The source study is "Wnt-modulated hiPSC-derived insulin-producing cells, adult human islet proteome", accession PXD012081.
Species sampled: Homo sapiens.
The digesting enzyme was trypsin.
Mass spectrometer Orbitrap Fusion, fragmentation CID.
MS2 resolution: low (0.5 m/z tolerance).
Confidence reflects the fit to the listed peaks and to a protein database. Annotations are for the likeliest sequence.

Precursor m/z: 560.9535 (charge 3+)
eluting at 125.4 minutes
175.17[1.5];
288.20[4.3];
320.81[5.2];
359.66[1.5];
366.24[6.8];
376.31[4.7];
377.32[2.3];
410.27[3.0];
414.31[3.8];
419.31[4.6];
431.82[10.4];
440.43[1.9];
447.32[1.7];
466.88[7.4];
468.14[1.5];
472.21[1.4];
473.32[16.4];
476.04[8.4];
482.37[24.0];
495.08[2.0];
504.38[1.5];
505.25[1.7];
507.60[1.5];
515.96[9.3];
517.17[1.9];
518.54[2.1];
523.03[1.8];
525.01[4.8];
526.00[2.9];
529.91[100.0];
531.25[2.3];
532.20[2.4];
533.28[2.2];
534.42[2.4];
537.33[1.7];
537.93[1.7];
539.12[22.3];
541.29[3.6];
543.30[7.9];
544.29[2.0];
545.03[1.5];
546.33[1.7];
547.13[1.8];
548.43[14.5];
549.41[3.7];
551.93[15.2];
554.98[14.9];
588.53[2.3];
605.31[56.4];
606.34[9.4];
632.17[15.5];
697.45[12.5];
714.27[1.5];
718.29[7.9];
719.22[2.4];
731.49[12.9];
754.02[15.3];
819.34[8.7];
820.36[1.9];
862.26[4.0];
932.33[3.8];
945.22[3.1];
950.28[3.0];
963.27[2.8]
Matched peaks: 288.20 (y2) | 419.31 (y3) | 548.43 (y4) | 605.31 (y5) | 718.29 (y6) | 819.34 (y7) | 410.27 (y7++) | 476.04 (y8++) | 731.49 (b6) | 862.26 (b7) | 431.82 (b7++) | 963.27 (b8) | 482.37 (b8++) | 539.12 (b9++) | 697.45 (b12++) | 754.02 (b13++) | 531.25 (y4-NH3) | 473.32 (b8-H2O++) | 529.91 (b9-H2O++) | 632.17 (b5 or b11++) | 554.98 (p-H2O+++) | 549.41 (y4 iso1) | 606.34 (y5 iso1) | 719.22 (y6 iso1) | 820.36 (y7 iso1)
Best candidate: [TMT6plex]-AGGGC[Carbamidomethyl]VMTIGEMLR
How sure: 0.99
Molecular formula: C66[13C]4H122N19[15N]O21S3; Matched intensity: 75%; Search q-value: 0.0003; Protein match: Pre-mRNA-splicing factor 38B (PRPF38B, Q5VTL8); Location: 192-205; Taxon: Homo sapiens; Measured neutral mass: 1679.839 Da